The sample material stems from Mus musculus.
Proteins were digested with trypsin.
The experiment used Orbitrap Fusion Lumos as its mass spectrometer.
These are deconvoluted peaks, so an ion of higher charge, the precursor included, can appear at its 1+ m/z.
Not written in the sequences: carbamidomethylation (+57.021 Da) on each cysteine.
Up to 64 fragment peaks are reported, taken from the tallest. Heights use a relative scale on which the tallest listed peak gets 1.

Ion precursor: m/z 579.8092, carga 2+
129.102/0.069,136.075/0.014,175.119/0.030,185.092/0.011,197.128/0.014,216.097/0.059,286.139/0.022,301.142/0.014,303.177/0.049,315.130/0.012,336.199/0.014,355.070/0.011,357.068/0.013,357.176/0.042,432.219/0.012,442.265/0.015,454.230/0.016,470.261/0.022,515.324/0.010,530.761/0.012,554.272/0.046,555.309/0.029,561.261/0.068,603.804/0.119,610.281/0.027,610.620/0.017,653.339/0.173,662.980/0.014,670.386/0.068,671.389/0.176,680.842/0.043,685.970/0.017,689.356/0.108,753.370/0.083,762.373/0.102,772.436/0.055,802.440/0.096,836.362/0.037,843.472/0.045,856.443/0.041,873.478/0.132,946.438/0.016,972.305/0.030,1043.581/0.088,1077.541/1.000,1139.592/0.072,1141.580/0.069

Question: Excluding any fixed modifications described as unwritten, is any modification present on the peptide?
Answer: Yes, it has deamidation on N1.

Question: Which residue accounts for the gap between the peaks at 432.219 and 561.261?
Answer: The observed gap, 129.042, agrees with the residue mass of glutamate (E), 129.043.

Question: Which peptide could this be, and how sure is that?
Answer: N(deam)GLALKEEQR
ID confidence: 99%

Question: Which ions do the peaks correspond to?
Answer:
175.12: y1
286.14: b3
303.18: y2
357.18: b4
432.22: y3
442.27: a5
470.26: b5
561.26: y4
689.36: y5
802.44: y6
856.44: b8
873.48: y7
1043.58: y9

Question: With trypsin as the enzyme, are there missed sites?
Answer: The count is 1, after K6.

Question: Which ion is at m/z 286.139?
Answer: The peak at m/z 286.139 comes from b3, that is, the first 3 residues (NGL), charge 1+.